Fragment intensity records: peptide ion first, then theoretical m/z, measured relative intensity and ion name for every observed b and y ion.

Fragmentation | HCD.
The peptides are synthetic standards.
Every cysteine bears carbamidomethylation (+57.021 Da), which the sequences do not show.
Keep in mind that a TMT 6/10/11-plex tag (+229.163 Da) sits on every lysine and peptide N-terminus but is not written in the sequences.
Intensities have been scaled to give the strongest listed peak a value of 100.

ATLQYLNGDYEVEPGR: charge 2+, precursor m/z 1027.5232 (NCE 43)
(175.119,36) y_1 / (232.140,3) y_2 / (301.207,46) b_1 / (329.193,100) y_3 / (402.255,54) b_2 / (458.236,5) y_4
(515.339,29) b_3 / (557.304,16) y_5 / (643.398,53) b_4 / (686.347,3) y_6 / (806.461,20) b_5 / (849.410,29) y_7
(919.545,7) b_6 / (964.437,2) y_8 / (1021.458,3) y_9 / (1033.588,3) b_7 / (1135.501,4) y_10 / (1205.636,5) b_9
(1248.585,4) y_11 / (1368.700,1) b_10 / (1411.649,2) y_12 / (1539.707,1) y_13

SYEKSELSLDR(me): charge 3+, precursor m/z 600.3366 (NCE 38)
(189.135,100) y_1 / (304.162,3) y_2 / (317.202,10) b_1 / (417.246,3) y_3 / (480.266,5) b_2 / (483.787,7) b_4^2
(504.278,6) y_4 / (527.303,7) b_5^2 / (591.824,37) b_6^2 / (595.851,12) y_8^2 / (609.308,11) b_3 / (617.362,12) y_5
(648.366,18) b_7^2 / (660.372,7) y_9^2 / (691.882,30) b_8^2 / (741.904,12) y_10^2 / (746.404,3) y_6 / (748.424,8) b_9^2
(805.938,55) b_10^2 / (833.436,9) y_7

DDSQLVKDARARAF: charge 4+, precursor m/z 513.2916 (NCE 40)
(166.086,4) y_1 / (237.123,2) y_2 / (345.197,5) b_1 / (346.204,100) y_6^2 / (460.224,16) b_2 / (464.262,7) y_4
(530.981,4) y_12^3 / (547.256,7) b_3 / (569.323,3) y_13^3 / (582.346,2) y_8^2 / (622.866,4) b_7^2 / (631.880,2) y_9^2
(675.315,12) b_4 / (680.380,43) b_8^2 / (691.400,1) y_6 / (788.399,5) b_5 / (887.467,3) b_6

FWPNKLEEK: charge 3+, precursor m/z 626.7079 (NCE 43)
(376.276,27) y_1 / (377.239,100) b_1 / (505.318,17) y_2 / (552.855,7) y_5^2 / (563.318,24) b_2 / (566.339,5) b_5^2
(609.877,4) y_6^2 / (622.881,2) b_6^2 / (634.361,16) y_3 / (658.403,32) y_7^2 / (687.403,3) b_7^2 / (747.445,14) y_4
(751.443,10) y_8^2 / (774.414,3) b_4 / (1218.746,1) y_6 / (1315.799,1) y_7

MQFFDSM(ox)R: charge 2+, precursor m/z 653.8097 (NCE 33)
(175.119,37) y_1 / (322.154,1) y_2 / (361.211,31) b_1 / (409.186,59) y_3 / (489.269,28) b_2 / (524.213,2) y_4
(636.338,30) b_3 / (671.282,1) y_5 / (783.406,15) b_4 / (818.350,1) y_6 / (898.433,100) b_5 / (946.409,5) y_7
(985.465,15) b_6 / (1132.500,1) b_7

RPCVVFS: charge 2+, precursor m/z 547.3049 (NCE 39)
(106.050,5) y_1 / (253.118,36) y_2 / (371.715,57) b_4^2 / (386.271,13) b_1 / (421.249,100) b_5^2 / (483.324,8) b_2
(494.784,46) b_6^2 / (643.355,2) b_3 / (708.339,2) y_6 / (742.423,25) b_4 / (841.492,26) b_5 / (988.560,2) b_6